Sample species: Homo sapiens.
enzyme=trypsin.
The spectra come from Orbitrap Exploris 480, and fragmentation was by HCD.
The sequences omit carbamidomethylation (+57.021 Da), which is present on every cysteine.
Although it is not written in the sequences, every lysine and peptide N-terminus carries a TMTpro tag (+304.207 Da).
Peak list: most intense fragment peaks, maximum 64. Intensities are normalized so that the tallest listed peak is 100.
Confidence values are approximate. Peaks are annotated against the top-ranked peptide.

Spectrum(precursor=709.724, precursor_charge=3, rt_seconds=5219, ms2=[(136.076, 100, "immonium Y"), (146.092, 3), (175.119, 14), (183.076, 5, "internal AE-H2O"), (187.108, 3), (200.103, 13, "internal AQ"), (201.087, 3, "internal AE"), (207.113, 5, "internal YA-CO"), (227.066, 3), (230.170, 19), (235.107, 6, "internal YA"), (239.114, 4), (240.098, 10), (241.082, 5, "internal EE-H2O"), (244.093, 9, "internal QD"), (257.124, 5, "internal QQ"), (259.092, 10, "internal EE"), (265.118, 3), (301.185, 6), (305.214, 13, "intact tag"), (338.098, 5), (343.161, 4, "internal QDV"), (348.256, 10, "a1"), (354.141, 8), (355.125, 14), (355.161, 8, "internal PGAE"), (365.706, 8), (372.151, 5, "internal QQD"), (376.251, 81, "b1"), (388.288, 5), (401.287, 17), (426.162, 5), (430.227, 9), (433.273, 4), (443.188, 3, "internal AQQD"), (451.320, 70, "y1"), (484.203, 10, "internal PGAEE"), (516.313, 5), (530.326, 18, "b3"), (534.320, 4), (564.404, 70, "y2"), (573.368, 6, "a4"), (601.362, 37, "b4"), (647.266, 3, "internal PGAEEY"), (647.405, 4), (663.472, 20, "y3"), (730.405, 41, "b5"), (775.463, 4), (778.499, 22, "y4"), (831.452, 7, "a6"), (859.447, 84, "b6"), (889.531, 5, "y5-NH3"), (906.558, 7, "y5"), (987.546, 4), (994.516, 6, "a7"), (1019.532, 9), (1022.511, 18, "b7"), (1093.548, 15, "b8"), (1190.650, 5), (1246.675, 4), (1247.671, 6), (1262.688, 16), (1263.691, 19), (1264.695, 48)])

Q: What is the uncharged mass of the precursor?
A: 2126.150 Da, calculated as (m/z − 1.00728) × 3.

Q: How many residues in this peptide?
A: 14 residues.

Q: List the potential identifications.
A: APGAEEYAQQDVLK
Confidence: 99%
Likely also present: QTLQEDLLR/2 at m/z 710.41, with y1 175.119, y3 401.287, y4 516.313, b2 534.320, b3 647.405, b4 775.463, y8 987.546, b6 1019.532